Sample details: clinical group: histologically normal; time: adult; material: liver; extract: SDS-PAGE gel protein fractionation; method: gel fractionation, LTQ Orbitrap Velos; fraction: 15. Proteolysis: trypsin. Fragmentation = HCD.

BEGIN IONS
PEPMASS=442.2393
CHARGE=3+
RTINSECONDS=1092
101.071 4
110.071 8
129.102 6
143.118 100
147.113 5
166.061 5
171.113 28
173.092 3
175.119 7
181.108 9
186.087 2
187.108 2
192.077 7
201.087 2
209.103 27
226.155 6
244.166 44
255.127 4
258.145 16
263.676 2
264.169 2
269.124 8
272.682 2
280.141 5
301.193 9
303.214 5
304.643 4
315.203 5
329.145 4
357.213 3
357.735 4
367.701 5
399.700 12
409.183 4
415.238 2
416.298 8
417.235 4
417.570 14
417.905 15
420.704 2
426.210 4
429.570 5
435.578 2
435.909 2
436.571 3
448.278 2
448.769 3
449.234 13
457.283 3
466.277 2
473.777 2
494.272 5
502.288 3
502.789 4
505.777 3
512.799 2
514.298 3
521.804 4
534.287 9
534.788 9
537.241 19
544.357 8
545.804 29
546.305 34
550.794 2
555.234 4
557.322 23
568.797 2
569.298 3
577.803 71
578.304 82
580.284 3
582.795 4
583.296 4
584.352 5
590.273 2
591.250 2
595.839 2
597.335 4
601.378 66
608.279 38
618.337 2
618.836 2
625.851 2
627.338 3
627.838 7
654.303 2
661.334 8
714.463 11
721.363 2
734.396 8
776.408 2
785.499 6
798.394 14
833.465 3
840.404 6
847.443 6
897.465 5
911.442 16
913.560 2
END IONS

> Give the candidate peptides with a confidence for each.
  AVSGIVHM(ox)QAAPK (prob. 99%)

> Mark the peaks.
147.113 → y1
244.166 → y2
315.203 → y3
514.298 → y5
661.334 → y6
798.394 → y7
399.700 → y7(2+)
897.465 → y8
449.234 → y8(2+)
505.777 → y9(2+)
534.287 → y10(2+)
577.803 → y11(2+)
627.338 → y12(2+)
171.113 → b2
258.145 → b3
129.102 → y1-H2O
226.155 → y2-H2O
597.335 → y6-CH4SO
734.396 → y7-CH4SO
367.701 → y7-CH4SO(2+)
833.465 → y8-CH4SO
417.235 → y8-CH4SO(2+)
473.777 → y9-CH4SO(2+)
502.288 → y10-CH4SO(2+)
545.804 → y11-CH4SO(2+)
568.797 → y11-H2O(2+)
618.337 → y12-H2O(2+)
143.118 → a2
357.213 → VSGI internal
101.071 → imm. Q
110.071 → imm. H
502.789 → y10-CH4SO(2+) M+1
534.788 → y10(2+) M+1
546.305 → y11-CH4SO(2+) M+1
569.298 → y11-H2O(2+) M+1
578.304 → y11(2+) M+1
618.836 → y12-H2O(2+) M+1
Likely also present: AHAEQAIGQLKR [z=3] - y1 175.119, b2 209.103, b3 280.141, y2 303.214, b4 409.183, y3 416.298, b5 537.241, y4 544.357, y5 601.378, b6 608.279, y6 714.463, b7 721.363, y7 785.499, y8 913.560